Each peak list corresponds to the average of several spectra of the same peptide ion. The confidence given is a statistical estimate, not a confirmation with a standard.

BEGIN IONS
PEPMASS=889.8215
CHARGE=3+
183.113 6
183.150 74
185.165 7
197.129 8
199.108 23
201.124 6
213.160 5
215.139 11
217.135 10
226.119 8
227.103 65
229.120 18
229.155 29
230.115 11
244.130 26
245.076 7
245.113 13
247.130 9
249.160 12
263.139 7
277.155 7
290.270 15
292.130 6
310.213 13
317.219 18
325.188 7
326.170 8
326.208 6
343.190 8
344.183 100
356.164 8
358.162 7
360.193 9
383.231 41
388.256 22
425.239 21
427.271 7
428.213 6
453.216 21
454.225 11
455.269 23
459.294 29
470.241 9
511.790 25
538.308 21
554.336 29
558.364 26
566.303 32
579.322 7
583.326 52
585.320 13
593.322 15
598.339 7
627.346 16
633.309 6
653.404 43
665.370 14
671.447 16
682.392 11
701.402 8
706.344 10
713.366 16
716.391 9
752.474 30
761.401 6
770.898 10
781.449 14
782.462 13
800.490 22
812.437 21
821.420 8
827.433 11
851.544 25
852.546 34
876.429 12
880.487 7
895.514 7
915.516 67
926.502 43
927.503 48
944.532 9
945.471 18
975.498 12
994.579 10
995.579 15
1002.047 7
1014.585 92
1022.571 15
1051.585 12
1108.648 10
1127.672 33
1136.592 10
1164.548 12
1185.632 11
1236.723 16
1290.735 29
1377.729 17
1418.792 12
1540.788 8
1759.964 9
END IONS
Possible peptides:
#1 E(-18.01)MLPIVDKPMIQYIVDEIVAAGIK, very high
Calculated mass: 2666.4427 Da
Intensity explained: 35%
Backbone bonds with an ion: 18 of 23
Organism: Escherichia coli
Order not fixed by the main ion series: E1-L3, P9-M10, G22-K24
Assigned peaks: 310.213 int PIV, 317.219 y3+, 356.164 b3+, 358.162 int DEI, 388.256 y4+, 425.239 int PIVD, 453.216 b4+, 454.225 b4+ 13C, 455.269 int MLPI, 459.294 y5+, 470.241 int PMIQ, 538.308 a5+, 558.364 y6+, 566.303 b5+, 633.309 int PMIQY, 665.370 b6+, 671.447 y7+, 770.898 b13++, 800.490 y8+, 827.433 b14++, 880.487 y16++, 915.516 y9+, 944.532 y17++, 1002.047 y18++, 1014.585 y10+, 1051.585 y19++, 1127.672 y11+, 1136.592 b10+, 1290.735 y12+, 1377.729 b12+, 1418.792 y13+, 1540.788 b13+, 1759.964 y16+

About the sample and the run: The sample was prepared from Escherichia coli. Precursor fragmentation: HCD.